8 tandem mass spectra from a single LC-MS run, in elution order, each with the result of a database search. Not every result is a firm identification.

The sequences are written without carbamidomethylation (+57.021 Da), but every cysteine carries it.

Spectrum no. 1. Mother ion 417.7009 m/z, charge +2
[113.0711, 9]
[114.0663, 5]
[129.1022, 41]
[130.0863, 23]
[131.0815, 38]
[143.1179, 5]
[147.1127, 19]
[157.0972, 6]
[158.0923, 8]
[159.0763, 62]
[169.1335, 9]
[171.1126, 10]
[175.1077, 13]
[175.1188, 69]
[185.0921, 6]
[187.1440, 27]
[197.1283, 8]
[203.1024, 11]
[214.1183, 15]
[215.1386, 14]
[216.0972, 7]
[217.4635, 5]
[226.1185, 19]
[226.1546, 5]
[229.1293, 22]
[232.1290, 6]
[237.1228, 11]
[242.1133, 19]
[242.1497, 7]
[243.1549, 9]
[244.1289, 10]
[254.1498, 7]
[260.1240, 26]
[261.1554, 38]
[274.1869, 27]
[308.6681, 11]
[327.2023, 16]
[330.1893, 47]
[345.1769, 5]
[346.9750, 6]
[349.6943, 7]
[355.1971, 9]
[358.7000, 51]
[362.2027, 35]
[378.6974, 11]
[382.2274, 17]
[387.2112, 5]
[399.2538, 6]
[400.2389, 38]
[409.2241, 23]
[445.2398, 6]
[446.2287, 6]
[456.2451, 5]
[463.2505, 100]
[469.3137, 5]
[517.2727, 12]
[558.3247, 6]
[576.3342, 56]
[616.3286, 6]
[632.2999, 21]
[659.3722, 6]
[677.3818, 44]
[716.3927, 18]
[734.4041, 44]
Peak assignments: 175.1188 y1 +R; 274.1869 y2 +V; 517.2727 y5 +AGD; 632.2999 y6 +D; 203.1024 b2 +TT; 158.0923 y1-NH3; 185.0921 b2-H2O; 175.1077 a2
Best match: TTDAGDVR
ID confidence: 85%
Likely also present: TGTLTTNK [z=2] - 147.1127 y1; 159.0763 b2; 260.1240 b3; 261.1554 y2; 362.2027 y3; 463.2505 y4; 576.3342 y5; 677.3818 y6; 734.4041 y7

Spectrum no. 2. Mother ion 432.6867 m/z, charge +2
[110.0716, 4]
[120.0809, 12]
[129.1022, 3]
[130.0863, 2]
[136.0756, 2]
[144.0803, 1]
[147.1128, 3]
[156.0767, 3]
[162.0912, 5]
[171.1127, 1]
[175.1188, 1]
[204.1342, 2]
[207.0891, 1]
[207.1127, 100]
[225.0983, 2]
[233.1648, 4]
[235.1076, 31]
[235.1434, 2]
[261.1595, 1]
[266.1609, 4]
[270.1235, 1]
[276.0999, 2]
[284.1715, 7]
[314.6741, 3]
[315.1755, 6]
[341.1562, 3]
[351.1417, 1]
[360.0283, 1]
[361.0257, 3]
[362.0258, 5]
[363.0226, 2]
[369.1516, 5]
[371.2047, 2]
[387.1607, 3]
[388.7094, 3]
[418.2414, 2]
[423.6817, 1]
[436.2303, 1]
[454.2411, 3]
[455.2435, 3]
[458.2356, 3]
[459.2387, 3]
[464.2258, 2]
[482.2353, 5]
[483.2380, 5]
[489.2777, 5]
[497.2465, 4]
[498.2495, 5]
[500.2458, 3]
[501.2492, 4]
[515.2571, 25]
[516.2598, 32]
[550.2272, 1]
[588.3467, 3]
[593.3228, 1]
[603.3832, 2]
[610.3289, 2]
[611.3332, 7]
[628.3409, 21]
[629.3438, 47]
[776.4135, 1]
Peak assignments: 147.1128 y1 +K; 204.1342 y2 +G; 550.2272 y5 +CAD; 129.1022 y1-H2O; 130.0863 y1-NH3; 423.6817 prec-H2O²⁺
Best match: QWCADGK
ID confidence: 50%
Likely also present: SFLGSSHK [z=2] - 235.1076 b2; 284.1715 y2; 371.2047 y3; 458.2356 y4; 515.2571 y5; 628.3409 y6

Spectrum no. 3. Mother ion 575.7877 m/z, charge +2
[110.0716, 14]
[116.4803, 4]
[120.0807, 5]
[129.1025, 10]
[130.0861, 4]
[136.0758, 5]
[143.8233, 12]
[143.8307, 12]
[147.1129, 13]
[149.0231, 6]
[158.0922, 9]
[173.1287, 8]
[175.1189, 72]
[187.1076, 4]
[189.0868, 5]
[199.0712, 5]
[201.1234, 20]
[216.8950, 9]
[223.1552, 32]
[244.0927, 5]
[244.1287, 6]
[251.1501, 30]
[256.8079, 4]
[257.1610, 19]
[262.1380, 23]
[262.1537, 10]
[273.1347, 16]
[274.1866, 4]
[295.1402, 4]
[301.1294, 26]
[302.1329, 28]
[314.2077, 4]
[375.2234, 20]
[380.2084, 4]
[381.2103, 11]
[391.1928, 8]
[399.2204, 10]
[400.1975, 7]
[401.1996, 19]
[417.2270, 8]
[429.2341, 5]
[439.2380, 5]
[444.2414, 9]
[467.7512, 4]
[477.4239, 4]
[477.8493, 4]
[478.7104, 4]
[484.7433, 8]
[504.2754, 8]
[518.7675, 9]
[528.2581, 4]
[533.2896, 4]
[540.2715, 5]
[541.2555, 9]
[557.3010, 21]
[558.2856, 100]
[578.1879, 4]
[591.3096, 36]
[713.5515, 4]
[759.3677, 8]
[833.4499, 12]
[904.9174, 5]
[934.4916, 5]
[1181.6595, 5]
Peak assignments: 175.1189 y1 +R; 262.1537 y2 +S; 391.1928 y3 +E; 504.2754 y4 +L; 591.3096 y5 +S; 833.4499 y6 +K[GG]; 417.2270 y6²⁺; 934.4916 y7 +T; 467.7512 y7²⁺; 158.0922 y1-NH3; 244.1287 y4-NH3²⁺; 199.0712 b2-H2O; 189.0868 a2
Best match: [Acetyl]-SSTK[GG]SLESR
ID confidence: 95%
Source protein: Prefoldin subunit 6, KE2 family (A0A0F7SR19); Taxon: Phaffia rhodozyma

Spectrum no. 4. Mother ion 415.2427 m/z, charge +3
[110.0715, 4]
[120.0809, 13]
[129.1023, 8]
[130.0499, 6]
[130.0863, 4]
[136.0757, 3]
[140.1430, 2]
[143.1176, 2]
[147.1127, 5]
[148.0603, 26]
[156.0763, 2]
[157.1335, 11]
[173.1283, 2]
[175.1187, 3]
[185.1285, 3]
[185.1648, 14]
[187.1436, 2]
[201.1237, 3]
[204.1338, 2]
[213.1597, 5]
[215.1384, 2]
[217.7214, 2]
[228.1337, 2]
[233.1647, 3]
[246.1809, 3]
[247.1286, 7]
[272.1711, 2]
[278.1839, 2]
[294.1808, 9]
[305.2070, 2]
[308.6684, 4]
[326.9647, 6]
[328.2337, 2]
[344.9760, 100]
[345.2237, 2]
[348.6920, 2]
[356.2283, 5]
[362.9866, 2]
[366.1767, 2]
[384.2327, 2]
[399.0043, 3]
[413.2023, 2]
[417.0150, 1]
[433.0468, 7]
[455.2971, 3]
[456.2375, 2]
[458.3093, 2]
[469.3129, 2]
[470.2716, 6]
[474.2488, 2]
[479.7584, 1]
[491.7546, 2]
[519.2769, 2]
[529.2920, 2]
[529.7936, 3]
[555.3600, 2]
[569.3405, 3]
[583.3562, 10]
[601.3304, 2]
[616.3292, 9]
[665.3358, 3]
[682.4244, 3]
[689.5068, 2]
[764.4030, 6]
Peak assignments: none made
Best match: unassigned

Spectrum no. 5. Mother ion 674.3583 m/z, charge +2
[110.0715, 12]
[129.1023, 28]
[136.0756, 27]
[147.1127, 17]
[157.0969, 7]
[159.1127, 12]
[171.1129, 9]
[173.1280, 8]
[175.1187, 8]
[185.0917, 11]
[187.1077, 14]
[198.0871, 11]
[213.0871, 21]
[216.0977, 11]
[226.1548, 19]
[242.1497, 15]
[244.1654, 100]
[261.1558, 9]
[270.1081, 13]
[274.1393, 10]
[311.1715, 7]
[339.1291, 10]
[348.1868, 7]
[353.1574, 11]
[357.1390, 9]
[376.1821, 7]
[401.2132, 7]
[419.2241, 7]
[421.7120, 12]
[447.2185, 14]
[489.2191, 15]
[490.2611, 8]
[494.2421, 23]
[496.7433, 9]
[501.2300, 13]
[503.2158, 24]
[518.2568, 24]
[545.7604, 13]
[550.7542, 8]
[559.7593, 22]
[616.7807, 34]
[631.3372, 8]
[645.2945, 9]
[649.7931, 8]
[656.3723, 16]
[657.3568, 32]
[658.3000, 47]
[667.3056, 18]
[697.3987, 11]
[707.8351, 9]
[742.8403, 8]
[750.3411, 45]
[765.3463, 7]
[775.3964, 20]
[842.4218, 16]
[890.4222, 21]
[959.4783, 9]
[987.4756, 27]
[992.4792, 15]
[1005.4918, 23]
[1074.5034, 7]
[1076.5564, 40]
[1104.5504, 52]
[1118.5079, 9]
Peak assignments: 147.1127 y1 +K; 244.1654 y2 +P; 842.4218 b8; 421.7120 b8²⁺; 1104.5504 b10 +YV; 129.1023 y1-H2O; 226.1548 y2-H2O; 987.4756 b9-H2O; 494.2421 b9-H2O²⁺; 1076.5564 a10; 136.0756 immonium Y
Best match: TRPGMVEAYVPK
ID confidence: 80%

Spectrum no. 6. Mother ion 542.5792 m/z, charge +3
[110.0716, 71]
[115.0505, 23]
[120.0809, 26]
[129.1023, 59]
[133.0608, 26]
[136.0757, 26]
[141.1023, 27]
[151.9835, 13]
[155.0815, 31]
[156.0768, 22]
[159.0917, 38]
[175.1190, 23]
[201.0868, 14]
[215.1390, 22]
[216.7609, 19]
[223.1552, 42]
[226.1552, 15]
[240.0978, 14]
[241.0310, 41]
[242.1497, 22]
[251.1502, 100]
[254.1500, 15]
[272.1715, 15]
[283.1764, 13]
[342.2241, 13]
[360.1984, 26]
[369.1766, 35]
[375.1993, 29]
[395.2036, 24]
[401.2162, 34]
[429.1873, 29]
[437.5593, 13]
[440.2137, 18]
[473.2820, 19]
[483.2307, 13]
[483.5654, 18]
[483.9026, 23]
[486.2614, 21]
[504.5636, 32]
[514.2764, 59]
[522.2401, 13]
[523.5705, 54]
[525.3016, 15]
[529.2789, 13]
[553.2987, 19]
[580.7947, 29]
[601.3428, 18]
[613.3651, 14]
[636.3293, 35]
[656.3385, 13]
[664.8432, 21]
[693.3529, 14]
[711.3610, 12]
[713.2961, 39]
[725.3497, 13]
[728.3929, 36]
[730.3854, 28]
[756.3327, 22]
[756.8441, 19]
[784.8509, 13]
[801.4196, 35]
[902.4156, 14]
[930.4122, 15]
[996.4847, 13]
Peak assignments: none made
Best match: no reliable match

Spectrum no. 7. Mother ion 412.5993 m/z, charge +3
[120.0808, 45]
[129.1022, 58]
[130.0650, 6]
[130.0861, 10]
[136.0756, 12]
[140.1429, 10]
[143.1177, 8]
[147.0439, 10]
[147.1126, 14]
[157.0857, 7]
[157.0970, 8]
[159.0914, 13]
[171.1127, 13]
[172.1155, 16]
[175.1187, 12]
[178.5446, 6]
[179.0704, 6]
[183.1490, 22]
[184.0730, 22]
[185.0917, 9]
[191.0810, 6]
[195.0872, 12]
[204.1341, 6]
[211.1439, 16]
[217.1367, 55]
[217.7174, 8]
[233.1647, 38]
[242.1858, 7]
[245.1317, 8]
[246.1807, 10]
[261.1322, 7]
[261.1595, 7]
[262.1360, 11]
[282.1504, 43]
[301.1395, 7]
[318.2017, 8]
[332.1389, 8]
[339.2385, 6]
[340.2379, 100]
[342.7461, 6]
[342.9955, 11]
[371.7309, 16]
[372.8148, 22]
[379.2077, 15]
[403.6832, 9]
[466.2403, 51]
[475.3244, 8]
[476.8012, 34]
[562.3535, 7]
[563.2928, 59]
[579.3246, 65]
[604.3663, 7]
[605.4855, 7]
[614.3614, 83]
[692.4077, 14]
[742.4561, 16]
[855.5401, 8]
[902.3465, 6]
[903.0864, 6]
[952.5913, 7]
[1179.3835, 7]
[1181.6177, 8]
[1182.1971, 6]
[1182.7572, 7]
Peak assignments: 175.1187 y1 +R; 614.3614 y6; 742.4561 y7 +K; 371.7309 y7²⁺; 855.5401 y8 +L; 952.5913 y9 +P; 476.8012 y9²⁺; 318.2017 y9³⁺; 171.1127 b2 +IG; 143.1177 a2
Best match: IGLPLKPSALAR
ID confidence: 90%
Source protein: RNA helicase (A0A0F7SIA1); Taxon: Phaffia rhodozyma

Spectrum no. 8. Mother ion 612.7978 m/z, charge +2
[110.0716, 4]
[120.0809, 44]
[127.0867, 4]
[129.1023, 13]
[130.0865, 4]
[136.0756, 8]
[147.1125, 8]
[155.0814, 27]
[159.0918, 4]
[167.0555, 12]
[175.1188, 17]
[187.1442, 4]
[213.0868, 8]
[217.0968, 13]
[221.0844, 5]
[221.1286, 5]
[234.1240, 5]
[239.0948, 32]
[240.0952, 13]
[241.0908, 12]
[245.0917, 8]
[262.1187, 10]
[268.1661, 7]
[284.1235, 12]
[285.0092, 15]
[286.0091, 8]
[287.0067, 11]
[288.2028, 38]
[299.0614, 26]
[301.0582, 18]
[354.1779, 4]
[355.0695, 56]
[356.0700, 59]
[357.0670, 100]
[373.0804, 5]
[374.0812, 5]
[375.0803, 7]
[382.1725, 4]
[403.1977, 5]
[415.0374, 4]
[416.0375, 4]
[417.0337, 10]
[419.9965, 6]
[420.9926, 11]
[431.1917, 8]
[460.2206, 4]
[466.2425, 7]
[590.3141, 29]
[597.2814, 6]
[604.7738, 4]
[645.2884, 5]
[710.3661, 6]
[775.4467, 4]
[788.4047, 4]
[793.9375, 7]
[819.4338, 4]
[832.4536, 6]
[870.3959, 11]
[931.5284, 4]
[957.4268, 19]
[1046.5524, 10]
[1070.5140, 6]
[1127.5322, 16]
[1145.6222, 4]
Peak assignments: none made
Best match: no peptide assigned

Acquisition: The sample originates from Phaffia rhodozyma. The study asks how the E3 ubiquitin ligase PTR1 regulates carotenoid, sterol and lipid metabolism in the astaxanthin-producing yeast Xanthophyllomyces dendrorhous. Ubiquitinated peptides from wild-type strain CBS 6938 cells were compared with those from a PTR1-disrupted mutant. The sample: strain: CBS 6938; genotype: wild type; material: cells; time: 12 h culture; extract: K-ε-GG ubiquitin remnant peptide enrichment. Proteolysis: trypsin. Instrument used: Q Exactive HF-X. Fragmentation used: HCD.